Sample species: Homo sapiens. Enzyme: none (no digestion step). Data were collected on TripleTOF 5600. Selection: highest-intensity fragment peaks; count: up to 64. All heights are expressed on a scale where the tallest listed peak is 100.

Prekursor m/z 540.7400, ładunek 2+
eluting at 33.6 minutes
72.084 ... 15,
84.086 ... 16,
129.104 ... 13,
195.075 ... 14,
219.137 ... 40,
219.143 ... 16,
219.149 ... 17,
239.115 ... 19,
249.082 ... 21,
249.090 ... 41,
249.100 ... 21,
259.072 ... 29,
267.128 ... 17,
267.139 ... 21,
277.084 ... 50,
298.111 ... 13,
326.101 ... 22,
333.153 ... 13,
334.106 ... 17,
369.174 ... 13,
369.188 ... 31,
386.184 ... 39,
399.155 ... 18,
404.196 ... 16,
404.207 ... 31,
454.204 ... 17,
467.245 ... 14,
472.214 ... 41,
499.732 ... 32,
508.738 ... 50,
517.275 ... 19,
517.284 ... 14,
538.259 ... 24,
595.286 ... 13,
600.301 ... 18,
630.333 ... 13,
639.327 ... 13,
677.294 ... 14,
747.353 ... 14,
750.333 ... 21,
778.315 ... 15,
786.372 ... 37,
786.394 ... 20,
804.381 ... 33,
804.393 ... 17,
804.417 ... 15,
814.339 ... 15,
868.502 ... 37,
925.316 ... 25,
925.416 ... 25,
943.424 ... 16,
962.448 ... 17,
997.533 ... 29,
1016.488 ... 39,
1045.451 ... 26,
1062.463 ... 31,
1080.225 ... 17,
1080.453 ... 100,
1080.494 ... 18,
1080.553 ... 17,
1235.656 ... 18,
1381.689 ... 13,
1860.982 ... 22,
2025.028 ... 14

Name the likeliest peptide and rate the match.
M[Oxidation]EGETLHTF [almost certain]

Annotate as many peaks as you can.
277.08: b2, 508.74: parent-CH4SO^2+, 249.09: a2, 386.18: y3-H2O, 786.37: y7-H2O, 259.07: b2-H2O, 267.14: y2, 517.28: y4, 804.39: y7, 334.11: b3, 404.20: y3, 814.34: b7, 747.35: y6, 677.29: b6

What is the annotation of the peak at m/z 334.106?
m/z 334.106 represents b3, namely the first 3 residues (MEG), charge 1+.

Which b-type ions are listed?
b2, b3, b6 and b7.